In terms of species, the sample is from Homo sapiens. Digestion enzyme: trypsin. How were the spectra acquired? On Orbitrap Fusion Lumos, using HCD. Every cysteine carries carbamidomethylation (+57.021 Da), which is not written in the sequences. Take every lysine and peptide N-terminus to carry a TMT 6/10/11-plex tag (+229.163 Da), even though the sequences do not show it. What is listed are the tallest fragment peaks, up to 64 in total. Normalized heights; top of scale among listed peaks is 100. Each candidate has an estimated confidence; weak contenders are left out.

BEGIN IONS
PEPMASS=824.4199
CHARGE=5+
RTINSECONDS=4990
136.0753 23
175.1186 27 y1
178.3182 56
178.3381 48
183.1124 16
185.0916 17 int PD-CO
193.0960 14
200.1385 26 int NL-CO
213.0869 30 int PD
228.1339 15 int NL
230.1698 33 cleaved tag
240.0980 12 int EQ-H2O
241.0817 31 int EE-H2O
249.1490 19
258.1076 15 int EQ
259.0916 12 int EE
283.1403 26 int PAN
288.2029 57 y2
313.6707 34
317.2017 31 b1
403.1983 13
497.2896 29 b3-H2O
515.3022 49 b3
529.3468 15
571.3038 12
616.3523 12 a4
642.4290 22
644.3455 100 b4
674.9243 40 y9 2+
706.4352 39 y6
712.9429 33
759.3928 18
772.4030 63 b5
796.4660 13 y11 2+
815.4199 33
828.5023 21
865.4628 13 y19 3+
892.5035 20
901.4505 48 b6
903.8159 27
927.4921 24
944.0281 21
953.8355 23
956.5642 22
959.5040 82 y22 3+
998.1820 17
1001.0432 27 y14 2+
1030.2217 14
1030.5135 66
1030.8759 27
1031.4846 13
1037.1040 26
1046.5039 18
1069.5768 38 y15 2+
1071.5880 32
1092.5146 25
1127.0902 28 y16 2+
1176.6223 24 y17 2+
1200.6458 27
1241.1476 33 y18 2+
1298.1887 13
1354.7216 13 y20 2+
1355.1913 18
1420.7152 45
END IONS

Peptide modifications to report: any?
No modifications to list.

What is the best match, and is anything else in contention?
* SPTEQEEPDPANLEVDHDFFQDKVWPHLALR (99%)

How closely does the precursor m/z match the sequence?
The calculated m/z comes out at 824.4190, for an error of +1.1 ppm.

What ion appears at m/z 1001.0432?
m/z 1001.0432 is assigned as y14 2+, that is, the last 14 residues (DFFQDKVWPHLALR), charge 2+.

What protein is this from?
FAD-dependent oxidoreductase domain-containing protein 1 (FOXRED1, Q96CU9), residues 364 to 394.

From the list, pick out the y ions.
y1, y2, y6, y9, y11, y14, y15, y16, y17, y18, y19, y20 and y22.